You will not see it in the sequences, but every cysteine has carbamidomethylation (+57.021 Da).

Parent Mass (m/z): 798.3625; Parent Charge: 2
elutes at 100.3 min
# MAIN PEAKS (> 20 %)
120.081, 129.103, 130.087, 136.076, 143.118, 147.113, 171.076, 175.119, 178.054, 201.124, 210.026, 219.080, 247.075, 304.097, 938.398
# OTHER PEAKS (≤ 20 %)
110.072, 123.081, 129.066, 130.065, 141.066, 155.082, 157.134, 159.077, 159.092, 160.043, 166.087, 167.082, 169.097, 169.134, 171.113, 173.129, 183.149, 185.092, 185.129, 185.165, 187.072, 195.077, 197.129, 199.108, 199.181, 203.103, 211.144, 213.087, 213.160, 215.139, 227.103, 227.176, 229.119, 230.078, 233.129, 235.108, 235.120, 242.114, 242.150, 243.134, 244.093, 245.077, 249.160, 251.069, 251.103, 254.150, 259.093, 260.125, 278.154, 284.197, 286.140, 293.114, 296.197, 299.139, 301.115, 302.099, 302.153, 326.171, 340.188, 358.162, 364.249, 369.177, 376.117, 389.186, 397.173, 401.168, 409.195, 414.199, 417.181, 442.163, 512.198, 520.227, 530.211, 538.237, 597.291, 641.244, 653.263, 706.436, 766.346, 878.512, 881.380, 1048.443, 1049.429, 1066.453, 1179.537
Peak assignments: 129.103 is y1-H2O, 130.087 is y1-NH3, 147.113 is y1, 219.080 is a2, 247.075 is b2, 278.154 is y2, 284.197 is GLL internal, 286.140 is GDI internal, 301.115 is QGD internal, 302.153 is MGL internal, 304.097 is b3, 358.162 is IDE internal, 376.117 is DEM internal, 389.186 is a4, 401.168 is GDID internal, 409.195 is y3, 414.199 is LQGD internal, 417.181 is b4, 520.227 is y4-H2O, 538.237 is y4, 653.263 is y5, 766.346 is y6, 881.380 is y7, 938.398 is y8, 1048.443 is y9-H2O, 1049.429 is y9-NH3, 1066.453 is y9, 1179.537 is y10
Peptide matches: {"DMGLLQGDIDEMMK": "99%"}
Modifications: none
Molecular formula: C65H110N16O24S3
Calculated mass: 1594.7041 Da
Bond coverage: 12 of 13
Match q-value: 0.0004
Residues whose order the peaks leave open: D1-M2

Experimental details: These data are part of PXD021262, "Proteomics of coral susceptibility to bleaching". Recorded for this sample: organism: Montipora capitata; material: coral tissue and skeletal matrix. The digesting enzyme was trypsin. The mass spectrometer used was Q Exactive, with HCD as the fragmentation method.